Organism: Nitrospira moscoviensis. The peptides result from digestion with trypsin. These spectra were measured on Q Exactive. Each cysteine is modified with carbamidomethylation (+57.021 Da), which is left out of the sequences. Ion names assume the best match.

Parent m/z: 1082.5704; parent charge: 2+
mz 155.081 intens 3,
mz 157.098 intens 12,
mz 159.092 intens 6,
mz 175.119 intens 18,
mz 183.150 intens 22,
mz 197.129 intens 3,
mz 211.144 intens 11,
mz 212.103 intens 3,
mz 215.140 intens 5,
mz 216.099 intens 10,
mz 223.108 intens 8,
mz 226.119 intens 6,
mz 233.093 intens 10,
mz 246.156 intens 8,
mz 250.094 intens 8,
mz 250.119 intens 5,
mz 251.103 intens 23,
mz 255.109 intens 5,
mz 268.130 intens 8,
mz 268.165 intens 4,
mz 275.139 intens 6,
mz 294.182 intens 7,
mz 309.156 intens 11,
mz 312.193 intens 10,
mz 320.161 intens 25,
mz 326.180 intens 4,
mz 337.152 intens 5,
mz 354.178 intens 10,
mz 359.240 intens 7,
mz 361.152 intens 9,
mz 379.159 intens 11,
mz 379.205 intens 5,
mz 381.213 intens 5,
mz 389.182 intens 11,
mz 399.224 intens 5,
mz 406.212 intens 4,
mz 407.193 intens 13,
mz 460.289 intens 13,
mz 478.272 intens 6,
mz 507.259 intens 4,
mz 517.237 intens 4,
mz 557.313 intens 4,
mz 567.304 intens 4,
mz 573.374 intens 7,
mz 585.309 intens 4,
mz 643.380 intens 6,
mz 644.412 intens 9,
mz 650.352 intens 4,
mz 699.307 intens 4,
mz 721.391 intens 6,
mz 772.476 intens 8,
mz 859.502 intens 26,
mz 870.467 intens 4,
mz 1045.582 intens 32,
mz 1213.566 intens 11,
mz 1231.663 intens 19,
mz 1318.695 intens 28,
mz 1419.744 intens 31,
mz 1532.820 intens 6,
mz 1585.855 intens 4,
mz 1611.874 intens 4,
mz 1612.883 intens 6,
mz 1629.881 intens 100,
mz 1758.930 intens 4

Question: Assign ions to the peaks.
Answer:
175.119: y1
246.156: y2
359.240: y3
460.289: y4
573.374: y5
644.412: y6
772.476: y7
859.502: y8
1045.582: y9
1231.663: y10
1318.695: y11
1419.744: y12
1532.820: y13
1629.881: y14
157.098: b2
320.161: b3
407.193: b4
1611.874: y14-H2O
870.467: y15-H2O(2+)
389.182: b4-H2O
517.237: b5-H2O
183.150: internal-PI-CO
197.129: internal-IT-H2O
211.144: internal-PI
215.140: internal-IT
216.099: internal-SQ
223.108: internal-YS-CO
226.119: internal-QP
233.093: internal-YS-H2O
251.103: internal-YS
294.182: internal-PIT-H2O
312.193: internal-PIT
361.152: internal-YSQ-H2O
379.159: internal-YSQ
399.224: internal-PITS
585.309: internal-PITSW
159.092: imm. W
1612.883: y14-H2O 13C

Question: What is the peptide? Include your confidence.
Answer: GVYSQPITSWWSQALTLAR
Assignment confidence: confident
Other candidates: none close

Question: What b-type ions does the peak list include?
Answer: b2, b3 and b4.

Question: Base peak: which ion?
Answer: The ion y14 gives the peak at m/z 1629.881; it corresponds to the last 14 residues (PITSWWSQALTLAR), charge 1+.

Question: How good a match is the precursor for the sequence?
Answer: The expected m/z is 1082.5629, making the error +6.9 ppm.